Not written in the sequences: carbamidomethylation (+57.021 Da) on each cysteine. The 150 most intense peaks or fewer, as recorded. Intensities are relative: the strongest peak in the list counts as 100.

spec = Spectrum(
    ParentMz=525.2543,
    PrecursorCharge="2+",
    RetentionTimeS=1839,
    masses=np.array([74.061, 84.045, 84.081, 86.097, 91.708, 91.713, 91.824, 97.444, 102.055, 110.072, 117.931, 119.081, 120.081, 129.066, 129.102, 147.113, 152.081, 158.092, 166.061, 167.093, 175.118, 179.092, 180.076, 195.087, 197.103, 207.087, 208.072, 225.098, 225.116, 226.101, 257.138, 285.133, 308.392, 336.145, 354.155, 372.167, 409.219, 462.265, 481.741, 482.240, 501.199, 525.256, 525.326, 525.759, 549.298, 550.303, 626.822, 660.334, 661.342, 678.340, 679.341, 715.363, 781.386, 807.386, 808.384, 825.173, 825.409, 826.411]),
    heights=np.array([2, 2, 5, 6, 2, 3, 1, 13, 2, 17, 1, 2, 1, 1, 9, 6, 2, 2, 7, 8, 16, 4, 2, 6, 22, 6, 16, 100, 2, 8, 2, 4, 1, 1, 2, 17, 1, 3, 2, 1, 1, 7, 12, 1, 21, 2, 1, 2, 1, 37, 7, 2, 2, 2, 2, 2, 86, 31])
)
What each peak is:
y1 +R 175.118
y4 +STV 462.265
y5 +S 549.298
y6 +E 678.340
y7 +F 825.409
y8²⁺ +H 481.741
b2 +SH 225.098
b3 +F 372.167
y1-NH3 158.092
y6-H2O 660.334
b2-H2O 207.087
b3-H2O 354.155
a2 197.103
p²⁺ 525.256
internal-HF-CO 257.138
internal-HF 285.133
Imm-T 74.061
Imm-E-H2O 84.045
Imm-E 102.055
Imm-H 110.072
Imm-F 120.081
b2 M+1 226.101
y8²⁺ M+1 482.240
p²⁺ M+1 525.759
y5 M+1 550.303
y6-H2O M+1 661.342
y6 M+1 679.341
y7 M+1 826.411
What it could be:
- SHFESSTVR [firm]
Modifications: none
Chemical formula: C44H68N14O16
Monoisotopic mass: 1048.4938 Da
Matched intensity: 77%
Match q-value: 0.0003
Protein: Band 4.1-like protein 3 (Epb41l3, Q9WV92)
Residues: 786-794
Stretches of unproven order: S6-V8

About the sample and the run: Sample: Mus musculus. The sample: material: whole brain lysate immunoprecipitate; treatment: anti-Gαo IP, GTPγS; dose: 100 µM nucleotide; extract: gel plug in-gel tryptic digest. The digest was prepared with trypsin. Spectra were recorded on Q Exactive Plus using HCD fragmentation.